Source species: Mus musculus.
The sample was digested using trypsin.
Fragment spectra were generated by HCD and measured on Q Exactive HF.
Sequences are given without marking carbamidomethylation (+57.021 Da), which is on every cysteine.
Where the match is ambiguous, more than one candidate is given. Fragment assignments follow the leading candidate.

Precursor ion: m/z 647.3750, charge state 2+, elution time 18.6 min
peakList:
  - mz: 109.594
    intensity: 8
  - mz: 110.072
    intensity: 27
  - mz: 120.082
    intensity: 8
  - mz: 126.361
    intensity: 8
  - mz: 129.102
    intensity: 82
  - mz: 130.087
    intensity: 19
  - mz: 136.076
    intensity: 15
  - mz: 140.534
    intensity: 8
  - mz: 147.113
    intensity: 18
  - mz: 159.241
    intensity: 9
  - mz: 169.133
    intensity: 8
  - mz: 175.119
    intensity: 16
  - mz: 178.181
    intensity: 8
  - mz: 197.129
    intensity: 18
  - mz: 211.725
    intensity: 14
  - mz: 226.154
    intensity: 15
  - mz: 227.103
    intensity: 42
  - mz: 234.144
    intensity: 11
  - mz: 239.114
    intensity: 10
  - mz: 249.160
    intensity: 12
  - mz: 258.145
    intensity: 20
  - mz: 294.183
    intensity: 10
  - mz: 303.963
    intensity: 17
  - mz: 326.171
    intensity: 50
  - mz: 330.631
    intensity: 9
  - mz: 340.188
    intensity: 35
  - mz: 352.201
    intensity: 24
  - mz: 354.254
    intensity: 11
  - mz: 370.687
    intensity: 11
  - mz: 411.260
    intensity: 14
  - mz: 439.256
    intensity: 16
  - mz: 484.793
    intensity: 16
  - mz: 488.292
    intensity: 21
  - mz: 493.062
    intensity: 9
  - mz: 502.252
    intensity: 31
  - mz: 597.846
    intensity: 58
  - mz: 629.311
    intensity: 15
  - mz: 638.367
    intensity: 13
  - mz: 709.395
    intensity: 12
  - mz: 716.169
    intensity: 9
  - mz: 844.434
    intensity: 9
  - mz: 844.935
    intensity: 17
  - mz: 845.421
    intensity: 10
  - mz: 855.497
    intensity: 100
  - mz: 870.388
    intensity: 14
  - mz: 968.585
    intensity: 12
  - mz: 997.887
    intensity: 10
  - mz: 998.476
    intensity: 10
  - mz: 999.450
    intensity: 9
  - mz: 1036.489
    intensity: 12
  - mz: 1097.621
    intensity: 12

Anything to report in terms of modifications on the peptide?
No, nothing to report.

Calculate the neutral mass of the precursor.
The neutral mass is 1292.735 Da, from (m/z − 1.00728) × 2.

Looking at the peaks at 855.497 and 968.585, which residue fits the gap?
A difference of 113.088 is observed; it matches leucine or isoleucine (L/I), residue mass 113.084.

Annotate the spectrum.
147.113 → y1 +K
502.252 → y4 +PEE
855.497 → y7 +PKK
968.585 → y8 +I
484.793 → y8^2+
1097.621 → y9 +E
597.846 → y10^2+ +P
197.129 → b2 +VP
326.171 → b3 +E
439.256 → b4 +I
129.102 → y1-H2O
130.087 → y1-NH3
258.145 → y2-H2O
169.133 → a2
411.260 → a4
638.367 → precursor-H2O^2+
226.154 → internal PK
227.103 → internal PE
340.188 → internal PEI
709.395 → internal PKKPEE

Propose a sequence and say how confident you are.
VPEIPKKPEEK
Probability correct: 99%
Not ruled out: n/a

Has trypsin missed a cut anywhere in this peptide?
n = 1; after K6.

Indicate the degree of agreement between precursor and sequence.
That is an error of +1.1 ppm, since the calculated m/z is 647.3743.